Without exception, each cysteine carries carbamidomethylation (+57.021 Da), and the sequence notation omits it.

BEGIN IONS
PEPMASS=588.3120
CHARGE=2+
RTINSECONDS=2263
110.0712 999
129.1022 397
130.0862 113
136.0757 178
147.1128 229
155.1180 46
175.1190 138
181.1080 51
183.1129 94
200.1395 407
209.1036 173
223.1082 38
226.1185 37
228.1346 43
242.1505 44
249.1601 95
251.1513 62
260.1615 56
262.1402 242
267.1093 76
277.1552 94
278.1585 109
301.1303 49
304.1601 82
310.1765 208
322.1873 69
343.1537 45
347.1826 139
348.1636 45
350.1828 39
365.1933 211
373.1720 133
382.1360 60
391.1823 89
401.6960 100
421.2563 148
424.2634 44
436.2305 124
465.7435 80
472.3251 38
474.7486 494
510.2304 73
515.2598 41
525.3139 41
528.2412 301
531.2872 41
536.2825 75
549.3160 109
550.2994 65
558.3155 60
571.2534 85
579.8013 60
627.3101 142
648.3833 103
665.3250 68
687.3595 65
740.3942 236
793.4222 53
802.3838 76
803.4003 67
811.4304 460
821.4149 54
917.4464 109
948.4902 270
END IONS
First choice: NLHALVHEDK, high
Chemical formula: C51H82N16O16 | Explained intensity: 73% | Cleavages seen: 9 of 9 | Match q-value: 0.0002 | Neutral mass: 1174.609 Da | Order taken from the database: none
Interpreted peaks:
ion	m/z
H immonium	110.0712
y1-H2O	129.1022
y1-NH3	130.0862
y1	147.1128
internal-HA-CO	181.1080
a2	200.1395
internal-HA	209.1036
b2	228.1346
internal-LH	251.1513
y2	262.1402
internal-HE	267.1093
internal-LHA	322.1873
b3-H2O	347.1826
b3-NH3	348.1636
b3	365.1933
y3-H2O	373.1720
internal-HED	382.1360
y3	391.1823
internal-HALV	421.2563
b4	436.2305
y8-H2O(2+)	465.7435
y8(2+)	474.7486
y4-H2O	510.2304
b9(2+)	515.2598
y4	528.2412
y9(2+)	531.2872
b5	549.3160
parent-NH3(2+)	579.8013
y5	627.3101
b6	648.3833
y6	740.3942
y7-H2O	793.4222
y7	811.4304
y8	948.4902

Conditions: Protease for the digest: trypsin. Spectra were acquired by HCD fragmentation; the instrument was Orbitrap Exploris 480.